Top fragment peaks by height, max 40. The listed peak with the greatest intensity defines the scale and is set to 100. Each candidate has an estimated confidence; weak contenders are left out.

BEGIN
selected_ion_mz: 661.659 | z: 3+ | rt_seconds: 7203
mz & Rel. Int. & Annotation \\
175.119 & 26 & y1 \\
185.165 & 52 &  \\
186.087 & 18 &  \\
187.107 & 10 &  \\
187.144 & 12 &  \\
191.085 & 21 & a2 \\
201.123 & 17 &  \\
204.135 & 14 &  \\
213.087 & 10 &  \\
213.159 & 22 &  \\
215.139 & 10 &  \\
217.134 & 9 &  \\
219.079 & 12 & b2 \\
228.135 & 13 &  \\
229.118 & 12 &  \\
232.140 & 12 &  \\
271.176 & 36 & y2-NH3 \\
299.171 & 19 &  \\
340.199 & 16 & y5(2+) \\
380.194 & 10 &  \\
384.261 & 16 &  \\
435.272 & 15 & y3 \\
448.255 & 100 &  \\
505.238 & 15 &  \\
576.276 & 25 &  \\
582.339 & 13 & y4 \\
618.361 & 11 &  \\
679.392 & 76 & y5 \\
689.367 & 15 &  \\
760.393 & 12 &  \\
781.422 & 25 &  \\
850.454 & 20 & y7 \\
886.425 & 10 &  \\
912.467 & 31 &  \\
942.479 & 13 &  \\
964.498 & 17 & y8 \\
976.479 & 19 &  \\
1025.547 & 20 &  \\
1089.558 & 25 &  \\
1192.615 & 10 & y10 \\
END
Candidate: SMQTETIDLNGNPFFLR (secure, 99%)
Modifications: none | Elemental formula: C87H135N23O28S | Monoisotopic mass: 1981.9568 Da | Share of listed intensity explained: 31% | Bond coverage: 8 of 16 | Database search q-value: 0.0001
Further peaks fit a co-eluting peptide: AGGLLMYGIPGFK (2+), giving 186.087 b3, 299.171 b4, 448.255 y4, 618.361 y6, 781.422 y7, 912.467 y8, 1025.547 y9

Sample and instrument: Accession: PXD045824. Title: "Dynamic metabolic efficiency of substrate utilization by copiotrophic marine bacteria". The study's record names Alteromonas macleodii and Ruegeria pomeroyi DSS-3. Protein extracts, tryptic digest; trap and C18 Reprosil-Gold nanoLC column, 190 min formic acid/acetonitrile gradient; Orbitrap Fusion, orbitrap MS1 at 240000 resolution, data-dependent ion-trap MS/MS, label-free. The proteins had been digested by trypsin. For these measurements the instrument was Orbitrap Fusion.